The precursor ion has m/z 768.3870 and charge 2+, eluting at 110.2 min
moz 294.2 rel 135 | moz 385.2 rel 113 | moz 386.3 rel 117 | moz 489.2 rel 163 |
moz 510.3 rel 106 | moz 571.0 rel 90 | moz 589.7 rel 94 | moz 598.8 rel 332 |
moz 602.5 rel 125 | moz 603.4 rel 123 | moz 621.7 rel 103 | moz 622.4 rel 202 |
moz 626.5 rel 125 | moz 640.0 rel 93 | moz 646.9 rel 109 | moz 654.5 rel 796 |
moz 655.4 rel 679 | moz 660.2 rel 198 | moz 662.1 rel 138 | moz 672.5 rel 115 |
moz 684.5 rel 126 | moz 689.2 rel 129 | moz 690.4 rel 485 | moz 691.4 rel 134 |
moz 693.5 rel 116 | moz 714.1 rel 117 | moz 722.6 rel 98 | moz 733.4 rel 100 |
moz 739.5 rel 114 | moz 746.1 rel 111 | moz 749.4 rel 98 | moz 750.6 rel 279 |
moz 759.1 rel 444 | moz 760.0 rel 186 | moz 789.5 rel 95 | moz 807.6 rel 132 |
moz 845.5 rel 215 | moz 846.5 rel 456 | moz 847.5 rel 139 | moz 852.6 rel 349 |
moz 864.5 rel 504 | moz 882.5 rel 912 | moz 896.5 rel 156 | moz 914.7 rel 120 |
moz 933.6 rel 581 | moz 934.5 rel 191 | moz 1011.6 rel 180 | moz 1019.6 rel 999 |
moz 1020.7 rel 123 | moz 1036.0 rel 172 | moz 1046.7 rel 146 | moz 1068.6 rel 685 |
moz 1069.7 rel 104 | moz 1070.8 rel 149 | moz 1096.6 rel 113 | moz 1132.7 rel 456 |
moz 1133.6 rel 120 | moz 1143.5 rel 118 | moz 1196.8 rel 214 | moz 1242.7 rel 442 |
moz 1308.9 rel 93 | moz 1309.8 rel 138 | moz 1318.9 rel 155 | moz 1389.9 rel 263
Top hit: GC(+57.02)SVLHLDFNVFK 99%
Modified residues: carbamidomethylation on C2; Chemical formula: C70H106N18O19S; Explained intensity: 41%; Cleavages seen: 9 of 12; Measured neutral mass: 1534.759 Da; Residues the ladder does not order: G1-C2, S3-V4, F9-N10
Assigned peaks:
  294.2 y2
  654.5 y5
  385.2 y6 2+
  882.5 y7
  1019.6 y8
  1132.7 y9
  1318.9 y11
  660.2 y11 2+
  1143.5 b10
  1242.7 b11
  1389.9 b12
  386.3 b4-H2O
  749.4 b7-H2O
  1011.6 b9-H2O
  864.5 b8-H2O or y7-H2O
  759.1 precursor-H2O 2+
  1020.7 y8 M+1
  1133.6 y9 M+1

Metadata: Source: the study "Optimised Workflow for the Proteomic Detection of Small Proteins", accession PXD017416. The biological source of the sample is Bacillus subtilis subsp. subtilis str. 168. Sample conditions: strain: 168 trp+; material: cells; extract: trypsin digest; method: LTQ Orbitrap Elite, CID. Peptides were produced with trypsin as the protease. Dissociation method: CID. Fragment masses are of low resolution, good to about 0.5 m/z.